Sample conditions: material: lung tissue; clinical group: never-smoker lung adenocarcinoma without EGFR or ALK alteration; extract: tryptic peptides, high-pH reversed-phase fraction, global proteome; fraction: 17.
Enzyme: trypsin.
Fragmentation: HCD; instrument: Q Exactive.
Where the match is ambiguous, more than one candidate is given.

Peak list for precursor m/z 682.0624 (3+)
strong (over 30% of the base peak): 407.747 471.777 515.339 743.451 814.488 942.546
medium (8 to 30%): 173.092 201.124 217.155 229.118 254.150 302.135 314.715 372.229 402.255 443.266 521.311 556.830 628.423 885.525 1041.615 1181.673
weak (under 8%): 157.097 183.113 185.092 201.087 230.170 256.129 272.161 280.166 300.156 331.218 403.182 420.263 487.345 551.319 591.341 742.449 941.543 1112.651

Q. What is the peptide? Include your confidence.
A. [TMT6plex]-TALLDAAGVASLLTTAEVV - very high, 99%

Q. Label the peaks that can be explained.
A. {"internal GV": 157.10, "internal TA": 173.09, "internal SL-18": 183.11, "internal AE": 201.09, "internal SL": 201.12, "y2": 217.16, "internal LD": 229.12, "intact tag": 230.17, "internal ASL-18": 254.15, "internal ASL": 272.16, "internal LDA": 300.16, "internal TAE": 302.14, "b1": 331.22, "b2": 402.26, "internal TTAE": 403.18, "a3": 487.35, "b3": 515.34, "b4": 628.42, "b5": 743.45, "b6": 814.49, "b7": 885.53, "b8": 942.55, "b9": 1041.62, "b10": 1112.65, "b11-18": 1181.67}

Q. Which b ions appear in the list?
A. b1, b2, b3, b4, b5, b6, b7, b8, b9 and b10.

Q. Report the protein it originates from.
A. 60 kDa heat shock protein, mitochondrial (HSPD1, P10809), residues 527 to 545.

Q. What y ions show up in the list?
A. y2.

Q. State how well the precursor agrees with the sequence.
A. The computed m/z is 682.0628; the error is therefore -0.6 ppm.